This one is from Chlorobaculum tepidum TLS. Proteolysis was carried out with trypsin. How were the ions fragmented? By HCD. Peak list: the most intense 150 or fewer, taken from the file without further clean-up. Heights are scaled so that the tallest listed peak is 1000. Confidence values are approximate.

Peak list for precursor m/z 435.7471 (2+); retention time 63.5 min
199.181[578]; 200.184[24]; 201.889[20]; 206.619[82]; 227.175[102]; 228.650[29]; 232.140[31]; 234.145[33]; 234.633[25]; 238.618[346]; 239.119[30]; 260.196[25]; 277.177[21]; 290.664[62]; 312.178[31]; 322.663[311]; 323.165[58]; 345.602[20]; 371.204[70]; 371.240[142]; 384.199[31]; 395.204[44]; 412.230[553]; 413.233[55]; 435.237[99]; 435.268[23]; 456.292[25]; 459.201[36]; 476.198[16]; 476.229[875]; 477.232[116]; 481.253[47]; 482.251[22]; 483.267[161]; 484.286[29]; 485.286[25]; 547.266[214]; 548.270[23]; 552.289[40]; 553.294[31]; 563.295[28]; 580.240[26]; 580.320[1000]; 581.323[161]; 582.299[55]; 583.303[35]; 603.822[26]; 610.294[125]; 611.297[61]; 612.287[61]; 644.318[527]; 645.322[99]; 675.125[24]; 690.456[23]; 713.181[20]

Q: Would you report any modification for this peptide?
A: Affirmative: oxidation on M6.

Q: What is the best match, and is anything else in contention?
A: LLPAPM[Oxidation]GR
How sure: 0.99
Not ruled out: nothing close

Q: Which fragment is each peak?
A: {"580.320": "y6-CH4SO", "476.229": "y4", "199.181": "a2", "412.230": "y4-CH4SO", "644.318": "y6", "238.618": "y4(2+)", "322.663": "y6(2+)", "547.266": "y5", "483.267": "y5-CH4SO", "581.323": "y6-CH4SO iso1", "477.232": "y4 iso1", "227.175": "b2", "645.322": "y6 iso1", "206.619": "y4-CH4SO(2+)", "290.664": "y6-CH4SO(2+)", "323.165": "y6(2+) iso1", "413.233": "y4-CH4SO iso1", "459.201": "y4-NH3", "232.140": "y2", "239.119": "y4(2+) iso1", "200.184": "a2 iso1", "548.270": "y5 iso1"}

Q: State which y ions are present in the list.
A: y2, y4, y5 and y6.

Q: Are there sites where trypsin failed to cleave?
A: Count: 0.

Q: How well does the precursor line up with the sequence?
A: Calc. m/z 435.7469, error +0.4 ppm.

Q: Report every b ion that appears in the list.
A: b2.